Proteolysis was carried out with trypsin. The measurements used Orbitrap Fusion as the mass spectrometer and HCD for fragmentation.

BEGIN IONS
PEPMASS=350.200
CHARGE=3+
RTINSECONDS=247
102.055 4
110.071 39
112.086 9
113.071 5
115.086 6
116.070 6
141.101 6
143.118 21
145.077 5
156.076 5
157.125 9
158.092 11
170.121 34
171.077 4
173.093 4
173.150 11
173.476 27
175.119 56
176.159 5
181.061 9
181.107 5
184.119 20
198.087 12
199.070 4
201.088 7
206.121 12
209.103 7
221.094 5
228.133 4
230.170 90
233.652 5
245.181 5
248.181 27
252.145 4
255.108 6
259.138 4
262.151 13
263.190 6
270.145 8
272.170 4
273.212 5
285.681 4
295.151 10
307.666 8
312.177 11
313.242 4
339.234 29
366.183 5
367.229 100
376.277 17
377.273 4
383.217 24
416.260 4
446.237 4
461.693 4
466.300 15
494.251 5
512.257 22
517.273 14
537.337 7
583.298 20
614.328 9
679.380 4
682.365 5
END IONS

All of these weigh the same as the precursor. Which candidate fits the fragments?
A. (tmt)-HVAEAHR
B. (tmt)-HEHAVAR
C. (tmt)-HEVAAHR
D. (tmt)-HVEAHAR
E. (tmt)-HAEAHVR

A - (tmt)-HVAEAHR.

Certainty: 99%
Labelled peaks: [(102.055, "imm(E)"), (110.071, "imm(H)"), (112.086, "imm(R-NH3)"), (158.092, "y(1)-NH3"), (173.093, "int(AE-CO)"), (175.119, "y(1)"), (181.107, "int(AH-CO)"), (184.119, "b(1)(2+)"), (201.088, "int(AE)"), (209.103, "int(AH)"), (230.170, "whole tag"), (233.652, "b(2)(2+)"), (295.151, "y(2)-NH3"), (312.177, "y(2)"), (339.234, "a(1)"), (366.183, "y(3)-NH3"), (367.229, "b(1)"), (383.217, "y(3)"), (466.300, "b(2)"), (494.251, "y(4)-H2O"), (512.257, "y(4)"), (537.337, "b(3)"), (583.298, "y(5)"), (682.365, "y(6)")]